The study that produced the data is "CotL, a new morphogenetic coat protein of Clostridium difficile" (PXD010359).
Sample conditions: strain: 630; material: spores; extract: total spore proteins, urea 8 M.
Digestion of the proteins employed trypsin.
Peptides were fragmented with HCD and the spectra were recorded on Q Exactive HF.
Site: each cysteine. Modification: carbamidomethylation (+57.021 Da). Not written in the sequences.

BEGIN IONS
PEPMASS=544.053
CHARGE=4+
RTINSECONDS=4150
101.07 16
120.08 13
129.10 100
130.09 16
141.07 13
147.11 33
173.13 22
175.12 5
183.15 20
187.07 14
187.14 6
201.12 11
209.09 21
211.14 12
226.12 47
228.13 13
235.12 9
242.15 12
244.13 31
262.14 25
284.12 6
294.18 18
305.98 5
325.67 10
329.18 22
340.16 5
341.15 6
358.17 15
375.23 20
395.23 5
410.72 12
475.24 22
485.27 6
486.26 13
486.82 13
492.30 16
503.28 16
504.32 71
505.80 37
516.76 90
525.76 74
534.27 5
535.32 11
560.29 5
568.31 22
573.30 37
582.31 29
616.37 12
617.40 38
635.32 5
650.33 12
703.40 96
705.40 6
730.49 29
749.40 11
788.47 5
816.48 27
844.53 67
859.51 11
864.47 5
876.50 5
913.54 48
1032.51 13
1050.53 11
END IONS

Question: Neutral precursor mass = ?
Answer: 2172.183 Da, the result of (m/z minus 1.00728) times 4.

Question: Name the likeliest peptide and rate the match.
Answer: ADTKPHVAETLPPISLQLDK, probability 0.99

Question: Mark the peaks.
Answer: 147.11: y1, 262.14: y2, 375.23: y3, 503.28: y4, 616.37: y5, 703.40: y6, 816.48: y7, 913.54: y8, 505.80: y9²⁺, 187.07: b2, 650.33: b6, 325.67: b6²⁺, 410.72: b8²⁺, 475.24: b9²⁺, 1050.53: b10, 525.76: b10²⁺, 582.31: b11²⁺, 129.10: y1-H2O, 130.09: y1-NH3, 244.13: y2-H2O, 485.27: y4-H2O, 486.26: y4-NH3, 1032.51: b10-H2O, 516.76: b10-H2O²⁺, 573.30: b11-H2O²⁺, 173.13: internal IS-CO, 183.15: internal LP-CO, 201.12: internal IS, 211.14: internal LP, 235.12: internal PH, 242.15: internal LQ, 329.18: internal SLQ, 395.23: internal PPIS, 534.27: internal PHVAE, 635.32: internal PHVAET, 101.07: immonium Q
Likely also present: DKNILPLFK, charge 2, m/z 544.33; its peaks: 294.18: y2, 358.17: b3, 504.32: y4, 617.40: y5, 730.49: y6, 844.53: y7